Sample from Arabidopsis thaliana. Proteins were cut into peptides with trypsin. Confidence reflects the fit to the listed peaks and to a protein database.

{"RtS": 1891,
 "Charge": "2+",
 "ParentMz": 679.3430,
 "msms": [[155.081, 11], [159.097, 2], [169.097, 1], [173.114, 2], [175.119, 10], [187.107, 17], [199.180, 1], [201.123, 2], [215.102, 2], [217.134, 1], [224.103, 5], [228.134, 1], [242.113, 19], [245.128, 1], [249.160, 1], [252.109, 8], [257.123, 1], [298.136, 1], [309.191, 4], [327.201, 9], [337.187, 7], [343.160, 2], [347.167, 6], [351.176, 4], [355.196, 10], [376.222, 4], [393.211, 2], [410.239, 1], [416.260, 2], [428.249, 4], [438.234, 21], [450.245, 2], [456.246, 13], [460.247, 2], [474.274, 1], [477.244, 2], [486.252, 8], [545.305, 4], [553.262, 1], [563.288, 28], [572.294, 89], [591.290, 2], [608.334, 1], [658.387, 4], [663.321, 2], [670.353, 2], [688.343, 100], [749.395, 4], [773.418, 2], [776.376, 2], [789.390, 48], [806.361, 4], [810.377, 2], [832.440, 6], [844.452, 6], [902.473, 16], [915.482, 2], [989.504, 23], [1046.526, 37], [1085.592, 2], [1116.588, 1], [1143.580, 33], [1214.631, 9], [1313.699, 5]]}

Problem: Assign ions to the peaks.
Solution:
ion	m/z
int(PG)	155.081
y1	175.119
a2	187.107
int(SL)	201.123
b2	215.102
int(PGS-H2O)	224.103
int(PGS)	242.113
y3	347.167
int(PGSL)	355.196
int(PGSLT)	456.246
y4	460.247
y9-H2O^2	486.252
y11-H2O^2	563.288
y11^2	572.294
y5	591.290
y6	688.343
y7	789.390
y8	902.473
y9	989.504
y10	1046.526
y11	1143.580

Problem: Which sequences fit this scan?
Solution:
1. DVPGSLTPMLGDR | 99%